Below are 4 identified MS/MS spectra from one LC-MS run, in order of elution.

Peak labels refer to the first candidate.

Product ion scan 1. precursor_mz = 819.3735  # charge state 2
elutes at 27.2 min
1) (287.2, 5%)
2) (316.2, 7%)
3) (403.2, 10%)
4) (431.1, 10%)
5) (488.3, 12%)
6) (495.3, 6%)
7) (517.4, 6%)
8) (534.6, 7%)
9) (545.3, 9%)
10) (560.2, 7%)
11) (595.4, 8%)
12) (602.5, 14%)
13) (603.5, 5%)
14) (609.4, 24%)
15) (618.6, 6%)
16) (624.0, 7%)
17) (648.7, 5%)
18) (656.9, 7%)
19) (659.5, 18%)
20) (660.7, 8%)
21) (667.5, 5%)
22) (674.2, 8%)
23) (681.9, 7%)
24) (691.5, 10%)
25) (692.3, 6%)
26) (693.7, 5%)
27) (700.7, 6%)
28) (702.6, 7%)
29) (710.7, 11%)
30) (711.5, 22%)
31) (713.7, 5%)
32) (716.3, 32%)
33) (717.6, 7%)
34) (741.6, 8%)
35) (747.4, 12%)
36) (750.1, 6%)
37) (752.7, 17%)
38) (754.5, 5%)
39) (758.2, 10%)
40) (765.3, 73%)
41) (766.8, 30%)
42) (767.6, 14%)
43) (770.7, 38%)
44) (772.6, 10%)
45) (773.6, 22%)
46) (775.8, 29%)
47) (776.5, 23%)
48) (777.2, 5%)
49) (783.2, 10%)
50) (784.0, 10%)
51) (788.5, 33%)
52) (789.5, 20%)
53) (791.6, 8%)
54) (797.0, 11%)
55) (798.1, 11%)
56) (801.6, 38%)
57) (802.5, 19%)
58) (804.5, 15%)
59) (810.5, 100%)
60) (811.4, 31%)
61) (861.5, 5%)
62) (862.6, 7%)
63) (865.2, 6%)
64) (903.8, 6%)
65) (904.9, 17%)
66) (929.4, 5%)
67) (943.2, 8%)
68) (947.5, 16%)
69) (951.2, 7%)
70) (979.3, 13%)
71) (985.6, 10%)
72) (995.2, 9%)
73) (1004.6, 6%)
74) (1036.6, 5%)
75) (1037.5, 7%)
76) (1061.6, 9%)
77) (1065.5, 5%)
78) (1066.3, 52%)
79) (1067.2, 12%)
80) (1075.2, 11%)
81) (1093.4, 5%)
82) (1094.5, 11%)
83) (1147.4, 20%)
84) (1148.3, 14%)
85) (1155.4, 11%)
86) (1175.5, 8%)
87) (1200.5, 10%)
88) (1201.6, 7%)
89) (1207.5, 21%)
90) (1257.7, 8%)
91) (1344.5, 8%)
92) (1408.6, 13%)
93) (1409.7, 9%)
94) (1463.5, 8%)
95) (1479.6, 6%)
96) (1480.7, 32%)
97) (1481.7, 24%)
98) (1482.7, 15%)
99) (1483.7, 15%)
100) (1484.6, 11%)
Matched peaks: 287.2 [b1] | 316.2 [a2] | 403.2 [a3 or y6-H2O] | 431.1 [b3] | 488.3 [b4] | 517.4 [a5] | 545.3 [b5] | 560.2 [y7-NH3] | 602.5 [b6] | 603.5 [b6 iso1] | 659.5 [b7] | 691.5 [y9] | 716.3 [b8] | 773.6 [b9] | 810.5 [p-H2O(2+)] | 929.4 [b11-H2O] | 947.5 [b11] | 979.3 [y13] | 1004.6 [b12] | 1036.6 [y14] | 1061.6 [b13] | 1093.4 [y15] | 1200.5 [b14-NH3] | 1201.6 [b14-NH3 iso1] | 1207.5 [y17] | 1257.7 [b15-NH3] | 1344.5 [b16-NH3]
Ranked matches:
1) (+229.16)-GGSGGGGGGSSGGRGSGGGS (near certain)
PTMs: a TMT 6/10/11-plex tag on the N-terminus | Chemical formula: C57[13C]4H101N24[15N]O28

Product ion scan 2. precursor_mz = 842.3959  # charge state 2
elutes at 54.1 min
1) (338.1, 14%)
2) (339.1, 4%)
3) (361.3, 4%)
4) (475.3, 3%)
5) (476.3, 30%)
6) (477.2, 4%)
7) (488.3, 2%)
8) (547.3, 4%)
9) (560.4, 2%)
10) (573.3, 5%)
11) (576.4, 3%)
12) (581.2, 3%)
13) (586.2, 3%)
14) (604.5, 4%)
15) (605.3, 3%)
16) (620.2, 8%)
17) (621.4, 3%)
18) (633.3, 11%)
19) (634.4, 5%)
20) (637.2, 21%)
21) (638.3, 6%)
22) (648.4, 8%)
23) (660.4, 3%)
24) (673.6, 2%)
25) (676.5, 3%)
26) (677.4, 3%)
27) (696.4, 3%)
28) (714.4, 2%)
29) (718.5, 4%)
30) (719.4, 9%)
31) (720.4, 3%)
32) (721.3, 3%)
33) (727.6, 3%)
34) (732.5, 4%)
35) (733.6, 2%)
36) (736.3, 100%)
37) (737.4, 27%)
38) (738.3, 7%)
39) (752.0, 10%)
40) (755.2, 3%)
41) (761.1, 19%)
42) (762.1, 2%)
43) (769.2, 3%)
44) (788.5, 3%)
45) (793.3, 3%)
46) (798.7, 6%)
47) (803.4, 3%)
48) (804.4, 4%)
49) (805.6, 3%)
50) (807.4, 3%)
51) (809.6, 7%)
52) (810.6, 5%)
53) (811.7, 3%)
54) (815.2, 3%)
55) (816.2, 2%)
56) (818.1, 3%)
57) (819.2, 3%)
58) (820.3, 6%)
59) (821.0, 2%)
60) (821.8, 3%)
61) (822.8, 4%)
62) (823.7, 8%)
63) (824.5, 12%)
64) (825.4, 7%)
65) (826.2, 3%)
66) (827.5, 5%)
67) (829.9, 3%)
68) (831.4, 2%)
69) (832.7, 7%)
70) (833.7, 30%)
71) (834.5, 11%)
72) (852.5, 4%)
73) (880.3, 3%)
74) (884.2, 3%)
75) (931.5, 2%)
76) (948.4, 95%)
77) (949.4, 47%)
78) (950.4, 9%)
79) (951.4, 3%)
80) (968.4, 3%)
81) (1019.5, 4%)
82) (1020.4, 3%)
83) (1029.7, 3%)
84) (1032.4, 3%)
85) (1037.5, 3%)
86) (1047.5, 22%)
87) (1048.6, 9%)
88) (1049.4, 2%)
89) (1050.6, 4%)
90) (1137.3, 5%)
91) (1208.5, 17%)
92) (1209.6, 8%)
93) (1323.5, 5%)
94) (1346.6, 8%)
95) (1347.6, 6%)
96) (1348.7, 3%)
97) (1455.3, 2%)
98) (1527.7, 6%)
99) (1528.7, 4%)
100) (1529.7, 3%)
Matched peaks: 338.1 [y2] | 361.3 [b1] | 476.3 [b2] | 477.2 [b2 iso1] | 547.3 [b3] | 637.2 [y5] | 638.3 [y5 iso1] | 648.4 [b4] | 719.4 [b5] | 720.4 [b5 iso1] | 736.3 [y6] | 737.4 [y6 iso1] | 752.0 [b12(2+)] | 833.7 [p-H2O(2+)] | 931.5 [b7-NH3] | 948.4 [b7] | 949.4 [b7 iso1] | 1047.5 [b8] | 1048.6 [b8 iso1] | 1208.5 [y11] | 1209.6 [y11 iso1] | 1323.5 [y12] | 1346.6 [b11] | 1347.6 [b11 iso1]
Ranked matches:
1) (+229.16)-MDATANDVPSDRY (near certain)
PTMs: a TMT 6/10/11-plex tag on the N-terminus | Chemical formula: C67[13C]4H111N18[15N]O26S

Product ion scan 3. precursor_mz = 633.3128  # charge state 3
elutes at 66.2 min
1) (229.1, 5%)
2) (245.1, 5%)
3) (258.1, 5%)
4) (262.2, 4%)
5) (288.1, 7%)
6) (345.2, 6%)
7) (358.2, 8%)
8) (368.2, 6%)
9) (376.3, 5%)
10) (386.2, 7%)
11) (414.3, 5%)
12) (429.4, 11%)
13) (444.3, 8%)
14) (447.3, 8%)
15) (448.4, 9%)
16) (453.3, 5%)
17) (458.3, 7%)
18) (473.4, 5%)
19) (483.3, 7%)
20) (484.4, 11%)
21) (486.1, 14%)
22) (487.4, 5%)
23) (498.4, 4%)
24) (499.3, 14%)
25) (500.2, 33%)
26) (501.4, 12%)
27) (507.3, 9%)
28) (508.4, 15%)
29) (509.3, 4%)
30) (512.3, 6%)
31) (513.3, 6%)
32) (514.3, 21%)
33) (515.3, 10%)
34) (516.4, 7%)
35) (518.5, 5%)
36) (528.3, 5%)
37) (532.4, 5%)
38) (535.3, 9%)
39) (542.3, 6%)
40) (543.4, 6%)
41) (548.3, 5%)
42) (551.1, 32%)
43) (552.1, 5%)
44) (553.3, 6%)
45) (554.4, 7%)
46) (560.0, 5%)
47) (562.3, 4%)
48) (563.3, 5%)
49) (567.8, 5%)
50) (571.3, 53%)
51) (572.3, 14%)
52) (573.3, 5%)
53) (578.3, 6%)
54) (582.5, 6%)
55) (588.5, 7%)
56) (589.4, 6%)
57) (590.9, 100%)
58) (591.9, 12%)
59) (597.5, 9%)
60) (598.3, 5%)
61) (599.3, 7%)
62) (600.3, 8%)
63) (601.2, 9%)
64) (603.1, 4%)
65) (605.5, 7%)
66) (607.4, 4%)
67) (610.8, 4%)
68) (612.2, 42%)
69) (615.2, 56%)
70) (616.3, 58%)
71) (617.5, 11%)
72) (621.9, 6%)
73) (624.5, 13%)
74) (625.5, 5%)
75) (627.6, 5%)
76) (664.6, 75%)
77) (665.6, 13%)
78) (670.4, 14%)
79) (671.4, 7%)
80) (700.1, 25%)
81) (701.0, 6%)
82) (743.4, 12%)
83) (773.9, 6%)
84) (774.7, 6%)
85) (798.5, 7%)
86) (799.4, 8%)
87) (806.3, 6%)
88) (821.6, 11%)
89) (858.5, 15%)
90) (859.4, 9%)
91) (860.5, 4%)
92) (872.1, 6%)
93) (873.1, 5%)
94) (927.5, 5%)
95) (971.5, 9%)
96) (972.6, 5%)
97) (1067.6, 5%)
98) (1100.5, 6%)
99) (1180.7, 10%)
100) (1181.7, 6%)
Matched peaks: 368.2 [y3-H2O] | 386.2 [y3] | 414.3 [b2] | 486.1 [b7(2+)] | 500.2 [y4] | 501.4 [y4 iso1] | 551.1 [b8(2+)] | 571.3 [y5] | 572.3 [y5 iso1] | 578.3 [y10(2+)] | 615.2 [b9(2+)] | 664.6 [b10(2+)] | 670.4 [y6] | 671.4 [y6 iso1] | 700.1 [b11(2+)] | 743.4 [b5] | 821.6 [b13(2+)] | 858.5 [b6] | 859.4 [b6 iso1] | 927.5 [y8] | 971.5 [b7] | 972.6 [b7 iso1] | 1100.5 [b8]
Ranked matches:
1) (+229.16)-LADDVDLEQVANETH (very likely)
PTMs: a TMT 6/10/11-plex tag on the N-terminus | Chemical formula: C77[13C]4H129N20[15N]O31

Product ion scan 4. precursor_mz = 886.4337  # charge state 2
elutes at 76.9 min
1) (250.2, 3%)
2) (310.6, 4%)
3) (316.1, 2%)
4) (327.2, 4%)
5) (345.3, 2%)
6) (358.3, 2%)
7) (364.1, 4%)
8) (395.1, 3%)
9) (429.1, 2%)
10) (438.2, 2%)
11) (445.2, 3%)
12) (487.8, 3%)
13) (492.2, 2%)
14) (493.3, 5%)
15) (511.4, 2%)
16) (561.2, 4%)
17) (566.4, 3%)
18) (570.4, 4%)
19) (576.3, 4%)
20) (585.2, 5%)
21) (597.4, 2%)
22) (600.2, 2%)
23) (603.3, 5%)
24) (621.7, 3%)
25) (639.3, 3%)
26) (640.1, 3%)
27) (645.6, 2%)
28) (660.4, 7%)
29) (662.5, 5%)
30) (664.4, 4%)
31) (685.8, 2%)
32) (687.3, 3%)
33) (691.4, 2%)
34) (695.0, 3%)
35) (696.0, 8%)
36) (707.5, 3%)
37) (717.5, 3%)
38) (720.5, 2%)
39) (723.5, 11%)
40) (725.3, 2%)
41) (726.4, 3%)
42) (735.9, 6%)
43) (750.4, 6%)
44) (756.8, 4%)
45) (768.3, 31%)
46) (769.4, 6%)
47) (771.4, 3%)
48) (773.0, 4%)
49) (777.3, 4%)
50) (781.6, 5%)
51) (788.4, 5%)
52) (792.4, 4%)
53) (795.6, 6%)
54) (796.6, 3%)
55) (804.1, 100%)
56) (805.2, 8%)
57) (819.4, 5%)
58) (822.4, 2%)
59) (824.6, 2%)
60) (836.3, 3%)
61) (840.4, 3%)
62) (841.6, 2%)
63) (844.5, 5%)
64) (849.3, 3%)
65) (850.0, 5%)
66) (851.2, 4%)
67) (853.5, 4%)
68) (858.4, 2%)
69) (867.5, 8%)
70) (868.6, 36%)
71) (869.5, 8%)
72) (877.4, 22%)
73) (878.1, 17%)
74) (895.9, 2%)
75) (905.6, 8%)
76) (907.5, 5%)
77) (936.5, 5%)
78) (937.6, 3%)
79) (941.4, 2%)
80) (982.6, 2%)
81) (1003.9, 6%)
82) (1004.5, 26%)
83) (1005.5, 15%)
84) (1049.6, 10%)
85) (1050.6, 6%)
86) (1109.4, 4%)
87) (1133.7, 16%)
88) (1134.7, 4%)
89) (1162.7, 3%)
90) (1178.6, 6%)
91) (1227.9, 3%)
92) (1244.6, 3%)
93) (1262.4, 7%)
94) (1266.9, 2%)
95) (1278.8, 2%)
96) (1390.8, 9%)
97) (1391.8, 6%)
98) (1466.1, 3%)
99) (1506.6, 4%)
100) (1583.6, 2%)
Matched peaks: 345.3 [b1] | 492.2 [y5-H2O] | 639.3 [y6] | 664.4 [b4] | 750.4 [y7-H2O] | 768.3 [y7] | 769.4 [y7 iso1] | 792.4 [b5] | 849.3 [y8-H2O] | 867.5 [y8] | 877.4 [p-H2O(2+)] | 905.6 [b6] | 1004.5 [b7] | 1005.5 [b7 iso1] | 1133.7 [b8] | 1134.7 [b8 iso1] | 1244.6 [b9-H2O] | 1390.8 [b11] | 1391.8 [b11 iso1]
Ranked matches:
1) (+229.16)-DYGVQLVEEGADTF (near certain)
PTMs: a TMT 6/10/11-plex tag on the N-terminus | Chemical formula: C76[13C]4H119N16[15N]O28

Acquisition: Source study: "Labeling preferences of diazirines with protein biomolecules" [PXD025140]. organism=Homo sapiens. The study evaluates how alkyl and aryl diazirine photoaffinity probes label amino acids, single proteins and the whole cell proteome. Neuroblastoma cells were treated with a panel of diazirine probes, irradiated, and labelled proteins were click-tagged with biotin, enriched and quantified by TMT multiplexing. Recorded for this sample: strain: SK-N-SH; material: cells; extract: streptavidin enrichment of probe-labelled proteins, tryptic peptides; fraction: fraction 1. The protease here was trypsin. Spectra were recorded on Orbitrap Fusion using CID fragmentation. Expect fragment mass errors of up to 0.5 m/z.